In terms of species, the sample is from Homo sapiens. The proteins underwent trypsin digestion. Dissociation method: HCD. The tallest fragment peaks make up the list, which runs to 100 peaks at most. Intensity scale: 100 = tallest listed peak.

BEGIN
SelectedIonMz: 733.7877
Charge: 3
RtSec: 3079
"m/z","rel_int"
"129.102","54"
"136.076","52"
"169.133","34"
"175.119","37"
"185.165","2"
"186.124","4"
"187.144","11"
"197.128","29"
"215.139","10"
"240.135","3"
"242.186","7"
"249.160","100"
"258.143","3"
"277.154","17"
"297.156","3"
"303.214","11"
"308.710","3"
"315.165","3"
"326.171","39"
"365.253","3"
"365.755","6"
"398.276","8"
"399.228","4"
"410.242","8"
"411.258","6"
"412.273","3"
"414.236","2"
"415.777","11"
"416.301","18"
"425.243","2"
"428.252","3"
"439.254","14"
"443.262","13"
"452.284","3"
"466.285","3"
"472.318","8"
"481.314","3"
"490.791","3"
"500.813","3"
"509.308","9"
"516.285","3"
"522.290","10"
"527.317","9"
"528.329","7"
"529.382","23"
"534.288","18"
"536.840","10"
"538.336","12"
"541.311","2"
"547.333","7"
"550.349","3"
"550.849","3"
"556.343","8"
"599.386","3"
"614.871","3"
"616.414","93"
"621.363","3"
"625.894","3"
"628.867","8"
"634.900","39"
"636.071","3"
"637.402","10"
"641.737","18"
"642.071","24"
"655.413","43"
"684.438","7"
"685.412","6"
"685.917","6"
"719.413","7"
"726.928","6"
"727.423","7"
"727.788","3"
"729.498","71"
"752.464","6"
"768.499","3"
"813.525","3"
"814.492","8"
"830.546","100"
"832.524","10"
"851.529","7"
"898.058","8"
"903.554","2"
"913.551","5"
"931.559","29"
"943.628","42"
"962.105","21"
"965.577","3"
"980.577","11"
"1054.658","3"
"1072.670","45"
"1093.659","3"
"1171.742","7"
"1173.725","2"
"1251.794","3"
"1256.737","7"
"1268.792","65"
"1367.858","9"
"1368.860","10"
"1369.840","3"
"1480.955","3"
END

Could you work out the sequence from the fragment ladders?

The neutral mass calculated from the precursor m/z 733.7877 and charge 3+ is 2198.341 Da.

From a start of water plus a proton (19.018), the y ions read from the C-terminal end:
y1 175.119: +156.101 = R
y2 303.214: +128.095 = K
y3 416.301: +113.087 = L/I
y4 529.382: +113.081 = L/I
y5 616.414: +87.032 = S
y6 729.498: +113.084 = L/I
y7 830.546: +101.048 = T
y8 943.628: +113.082 = L/I
y9 1072.670: +129.042 = E
y10 1171.742: +99.072 = V
y11 1268.792: +97.050 = P
y12 1367.858: +99.066 = V
y13 1480.955: +113.097 = L/I
Whole peptide (MH+) minus the last y ion: 718.39 = an open gap

Beginning at a proton (1.007), read the b ions from the N-terminus:
b2 277.154: +276.147 = a gap that could be L/I + Y
b4 534.288: +257.134 = a gap that could be A + W, or E + K, or R + T
b6 719.413: +185.125 = a gap that could be G + K
b8 931.559: +212.146 = a gap that could be L/I + V
b ion 1256.737: +325.178 = an open gap

What the steps support is [276.147][257.134][185.125]LVPVELTLSLLKR; they leave the rest open. L stands for leucine or isoleucine, which have the same mass.

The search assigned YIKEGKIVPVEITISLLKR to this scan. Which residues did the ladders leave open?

YI accounts for the 276.147 gap (calc. 276.147).
KE accounts for the 257.134 gap (calc. 257.138).
GK accounts for the 185.125 gap (calc. 185.116).
Its calculated mass is 2198.340 Da, and the precursor gives 2198.341.

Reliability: firm, 99%
Interpreted peaks:
136.08: Imm-Y
169.13: int VP-CO
175.12: y1
186.12: int GK
187.14: int IT-CO
197.13: int VP
215.14: int IT
240.14: int KE-H2O
242.19: int IK
249.16: a2
258.14: int KE
277.15: b2
297.16: int KEG-H2O
303.21: y2
308.71: y5^2
315.17: int KEG
326.17: int PVE
365.25: y6^2
398.28: int GKIV
415.78: y7^2
416.30: y3
428.25: int IKEG
439.25: int PVEI
443.26: int KEGK
466.29: b8^2
472.32: y8^2
516.29: b4-H2O
528.33: y9-NH3^2
529.38: y4
534.29: b4
536.84: y9^2
599.39: y5-NH3
616.41: y5
625.89: y11-H2O^2
628.87: b11^2
634.90: y11^2
641.74: y17^3
642.07: y17^3 M+1
684.44: y12^2
685.41: b12^2
685.92: b12^2 M+1
719.41: b6
726.93: b13-H2O^2
727.42: b13-NH3^2
727.79: prec-H2O^3
729.50: y6
813.53: y7-NH3
830.55: y7
898.06: y16^2
913.55: b8-H2O
931.56: b8
943.63: y8
962.11: y17^2
1054.66: y9-H2O
1072.67: y9
1171.74: y10
1256.74: b11
1268.79: y11
1367.86: y12
1368.86: y12 M+1
1480.96: y13